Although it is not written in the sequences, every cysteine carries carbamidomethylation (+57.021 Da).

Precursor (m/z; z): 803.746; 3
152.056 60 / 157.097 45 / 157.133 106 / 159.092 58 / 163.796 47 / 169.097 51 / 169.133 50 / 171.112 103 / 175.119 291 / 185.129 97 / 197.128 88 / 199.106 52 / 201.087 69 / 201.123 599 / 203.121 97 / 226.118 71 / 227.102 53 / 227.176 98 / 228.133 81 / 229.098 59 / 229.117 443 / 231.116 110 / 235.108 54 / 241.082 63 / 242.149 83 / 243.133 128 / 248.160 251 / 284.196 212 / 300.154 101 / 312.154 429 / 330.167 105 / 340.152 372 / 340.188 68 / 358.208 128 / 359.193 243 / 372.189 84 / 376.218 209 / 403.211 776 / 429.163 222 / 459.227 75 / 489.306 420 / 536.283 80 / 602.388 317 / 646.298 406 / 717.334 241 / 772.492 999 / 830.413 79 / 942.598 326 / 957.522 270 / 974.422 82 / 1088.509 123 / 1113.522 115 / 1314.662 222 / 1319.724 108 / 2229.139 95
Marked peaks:
157.097: int. GV
171.112: int. GI
201.123: a2
227.176: int. IL
228.133: int. AGV
229.117: b2
242.149: int. LQ
248.160: y2
284.196: int. IGI
312.154: b3-H2O
330.167: b3
358.208: y3-H2O
359.193: y3-NH3
376.218: y3
459.227: b4-H2O
489.306: y4
602.388: y5
772.492: y7
942.598: y9
974.422: b10-NH3
1319.724: y12
Putative peptide: DLTFASNNAGVDDFGIGILLQTK, probable, 90%
Formula: C107H169N27O36 | Monoisotopic mass: 2408.2224 Da | Matched intensity: 52% | Bond coverage: 9 of 22 | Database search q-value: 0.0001 | Precursor neutral mass: 2408.216 Da | Residues the ladder does not order: D1-L2, F4-V11, D12-F14, G15-I16, G17-I18, T22-K23

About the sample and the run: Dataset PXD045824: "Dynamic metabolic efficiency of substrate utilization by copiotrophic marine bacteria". Species listed for the study: Alteromonas macleodii and Ruegeria pomeroyi DSS-3. Experimental condition: strain: DSS-3; material: cells; medium: acetate. Proteins were proteolysed with trypsin. Measured on Orbitrap Fusion.